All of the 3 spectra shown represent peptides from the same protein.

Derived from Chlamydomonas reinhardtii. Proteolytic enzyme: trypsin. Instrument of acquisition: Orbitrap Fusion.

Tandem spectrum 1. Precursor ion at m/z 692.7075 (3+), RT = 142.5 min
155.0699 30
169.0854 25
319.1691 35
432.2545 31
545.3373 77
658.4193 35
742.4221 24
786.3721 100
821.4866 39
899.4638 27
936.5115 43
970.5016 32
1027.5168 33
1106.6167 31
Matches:
- SRQDALDLAGLDYLILSGR [0.99]
Peak assignments: [(319.1691, "y3"), (432.2545, "y4"), (545.3373, "y5"), (658.4193, "y6"), (821.4866, "y7"), (936.5115, "y8"), (1106.6167, "y10"), (786.3721, "b7"), (899.4638, "b8"), (970.5016, "b9"), (1027.5168, "b10")]

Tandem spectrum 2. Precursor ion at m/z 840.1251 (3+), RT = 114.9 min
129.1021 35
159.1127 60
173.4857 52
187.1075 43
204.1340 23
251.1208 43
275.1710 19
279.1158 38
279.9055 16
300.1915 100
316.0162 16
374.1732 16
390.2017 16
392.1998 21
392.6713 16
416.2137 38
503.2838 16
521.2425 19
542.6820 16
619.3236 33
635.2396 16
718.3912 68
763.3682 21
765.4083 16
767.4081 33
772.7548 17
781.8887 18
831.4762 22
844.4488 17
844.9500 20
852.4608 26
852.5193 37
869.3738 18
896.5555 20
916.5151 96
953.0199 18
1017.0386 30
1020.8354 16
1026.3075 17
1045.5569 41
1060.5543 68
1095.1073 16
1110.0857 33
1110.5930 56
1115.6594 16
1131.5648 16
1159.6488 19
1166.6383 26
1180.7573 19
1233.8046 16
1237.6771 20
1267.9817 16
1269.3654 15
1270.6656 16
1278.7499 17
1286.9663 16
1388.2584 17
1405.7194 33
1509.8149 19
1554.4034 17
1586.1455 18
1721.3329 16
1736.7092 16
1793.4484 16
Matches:
- SVLVSESLGLKPYENAIVAAMAAGK [0.99]
Peak assignments: [(204.1340, "y2"), (275.1710, "y3"), (619.3236, "y7"), (718.3912, "y8"), (831.4762, "y9"), (1405.7194, "y14"), (767.4081, "y15 2+"), (852.4608, "y17 2+"), (1017.0386, "y20 2+"), (1060.5543, "y21 2+"), (1110.0857, "y22 2+"), (1166.6383, "y23 2+"), (187.1075, "b2"), (300.1915, "b3"), (844.4488, "b16 2+"), (129.1021, "y1-H2O"), (159.1127, "a2"), (844.9500, "b16 2+ 13C"), (1110.5930, "y22 2+ 13C")]

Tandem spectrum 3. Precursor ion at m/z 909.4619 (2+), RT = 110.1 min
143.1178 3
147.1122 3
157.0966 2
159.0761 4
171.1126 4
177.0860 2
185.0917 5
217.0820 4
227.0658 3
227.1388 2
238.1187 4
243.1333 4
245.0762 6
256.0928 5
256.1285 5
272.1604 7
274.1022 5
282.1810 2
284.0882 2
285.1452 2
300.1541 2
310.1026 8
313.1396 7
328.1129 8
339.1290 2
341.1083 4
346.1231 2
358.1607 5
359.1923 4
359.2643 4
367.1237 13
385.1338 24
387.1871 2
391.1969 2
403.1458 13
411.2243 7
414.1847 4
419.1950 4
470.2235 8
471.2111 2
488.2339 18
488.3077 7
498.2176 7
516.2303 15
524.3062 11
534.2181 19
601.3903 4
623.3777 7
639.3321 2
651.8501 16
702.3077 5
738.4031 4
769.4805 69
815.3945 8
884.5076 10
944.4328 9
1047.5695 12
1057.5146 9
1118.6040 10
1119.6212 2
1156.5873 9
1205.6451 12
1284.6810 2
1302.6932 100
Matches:
- EDTGLPSAYDPAIELVK [0.99]
Peak assignments: [(147.1122, "y1"), (359.2643, "y3"), (488.3077, "y4"), (601.3903, "y5"), (769.4805, "y7"), (884.5076, "y8"), (1047.5695, "y9"), (1118.6040, "y10"), (1205.6451, "y11"), (1302.6932, "y12"), (651.8501, "y12 2+"), (245.0762, "b2"), (346.1231, "b3"), (403.1458, "b4"), (516.2303, "b5"), (1284.6810, "y12-H2O"), (227.0658, "b2-H2O"), (328.1129, "b3-H2O"), (385.1338, "b4-H2O"), (498.2176, "b5-H2O"), (217.0820, "a2"), (488.2339, "a5"), (143.1178, "internal GL-CO"), (157.0966, "internal PS-CO"), (159.0761, "internal TG"), (171.1126, "internal GL"), (185.0917, "internal PS"), (238.1187, "internal PSA-H2O"), (243.1333, "internal IE"), (256.0928, "internal DTG-H2O"), (256.1285, "internal PSA"), (272.1604, "internal TGL"), (274.1022, "internal DTG"), (282.1810, "internal PAI"), (387.1871, "internal DTGL"), (411.2243, "internal PAIE"), (419.1950, "internal PSAY"), (524.3062, "internal PAIEL"), (534.2181, "internal PSAYD"), (623.3777, "internal PAIELV")]

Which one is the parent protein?
Uncharacterized protein (CHLRE_14g630847v5, A8IUU3).

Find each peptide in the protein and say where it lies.
SVLVSESLGLKPYENAIVAAMAAGK (89-113), EDTGLPSAYDPAIELVK (253-269), SRQDALDLAGLDYLILSGR (291-309).

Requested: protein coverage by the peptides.
15% of the sequence (61 out of 399 residues).